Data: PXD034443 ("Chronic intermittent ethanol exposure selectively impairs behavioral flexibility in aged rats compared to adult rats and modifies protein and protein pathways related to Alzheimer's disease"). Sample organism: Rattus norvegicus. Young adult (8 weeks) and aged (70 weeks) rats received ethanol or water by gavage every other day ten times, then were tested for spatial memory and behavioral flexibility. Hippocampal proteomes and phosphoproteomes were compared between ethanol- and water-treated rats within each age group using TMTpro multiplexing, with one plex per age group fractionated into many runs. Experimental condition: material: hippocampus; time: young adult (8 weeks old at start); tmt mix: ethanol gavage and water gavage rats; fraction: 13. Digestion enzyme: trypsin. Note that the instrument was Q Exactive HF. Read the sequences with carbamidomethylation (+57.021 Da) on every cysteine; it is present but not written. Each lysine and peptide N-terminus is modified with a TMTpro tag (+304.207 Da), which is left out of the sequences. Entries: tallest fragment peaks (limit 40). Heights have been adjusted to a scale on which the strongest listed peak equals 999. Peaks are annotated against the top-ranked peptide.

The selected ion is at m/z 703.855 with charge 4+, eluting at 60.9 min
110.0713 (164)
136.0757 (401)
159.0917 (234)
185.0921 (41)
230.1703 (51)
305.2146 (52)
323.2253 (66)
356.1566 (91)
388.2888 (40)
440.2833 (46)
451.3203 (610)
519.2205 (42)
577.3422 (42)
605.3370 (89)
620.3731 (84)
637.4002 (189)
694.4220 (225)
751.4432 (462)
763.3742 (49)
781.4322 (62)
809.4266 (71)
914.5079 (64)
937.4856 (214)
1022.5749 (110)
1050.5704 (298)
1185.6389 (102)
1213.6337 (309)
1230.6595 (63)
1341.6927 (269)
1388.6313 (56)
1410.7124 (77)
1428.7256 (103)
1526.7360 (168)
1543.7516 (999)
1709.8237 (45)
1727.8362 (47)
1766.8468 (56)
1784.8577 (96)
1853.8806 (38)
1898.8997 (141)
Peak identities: 451.3203 -> y1 | 637.4002 -> y2 | 694.4220 -> y3 | 751.4432 -> y4 | 914.5079 -> y5 | 605.3370 -> b2 | 809.4266 -> b4 | 937.4856 -> b5 | 1050.5704 -> b6 | 1213.6337 -> b7 | 1341.6927 -> b8 | 1428.7256 -> b9 | 1543.7516 -> b10 | 1727.8362 -> b12 | 1784.8577 -> b13 | 1898.8997 -> b14 | 620.3731 -> y2-17 | 1410.7124 -> b9-18 | 1526.7360 -> b10-17 | 763.3742 -> b10-18^2 | 1709.8237 -> b12-18 | 1766.8468 -> b13-18 | 577.3422 -> a2 | 781.4322 -> a4 | 1022.5749 -> a6 | 1185.6389 -> a7 | 185.0921 -> internal PS | 356.1566 -> internal PSGN | 519.2205 -> internal PSGNY | 110.0713 -> imm(H) | 136.0757 -> imm(Y) | 159.0917 -> imm(W) | 305.2146 -> cleaved tag
Best match: HYGFQLYQSDPSGNYGGWK (firm)
Modified residues: only the fixed ones; Formula: C118[13C]14H184N28[15N]4O36; Explained intensity: 94%; Cleavages seen: 15 of 18; Taxon: Rattus norvegicus; Residues whose order the peaks leave open: H1-Y2, G3-F4, P11-S12